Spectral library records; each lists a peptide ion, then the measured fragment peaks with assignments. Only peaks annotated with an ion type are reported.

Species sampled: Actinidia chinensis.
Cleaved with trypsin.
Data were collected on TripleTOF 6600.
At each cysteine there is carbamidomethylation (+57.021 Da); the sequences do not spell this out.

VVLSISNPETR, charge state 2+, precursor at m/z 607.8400
171.150 | 30.18 (a2)
173.128 | 1.98 (int(LS-CO))
175.121 | 1.32 (y1)
199.143 | 39.53 (b2)
201.123 | 7.92 (int(LS))
276.170 | 3.96 (y2)
296.196 | 2.64 (int(LSI-H2O))
312.230 | 11.22 (b3)
314.206 | 1.98 (int(LSI))
381.251 | 15.19 (b4-H2O)
399.260 | 11.22 (b4)
408.712 | 2.64 (y7^2)
494.331 | 8.58 (b5-H2O)
499.770 | 2.64 (y9-H2O^2)
502.261 | 17.32 (y4)
508.768 | 11.44 (y9^2)
616.305 | 21.09 (y5)
695.406 | 3.13 (b7-H2O)
703.336 | 70.75 (y6)
713.413 | 3.30 (b7)
816.418 | 28.00 (y7)
885.443 | 2.64 (y8-H2O)
903.452 | 71.39 (y8)
998.525 | 1.98 (y9-H2O)
999.508 | 1.98 (y9-NH3)
1016.533 | 100.00 (y9)
1115.601 | 1.98 (y10)
Confidence: 0.99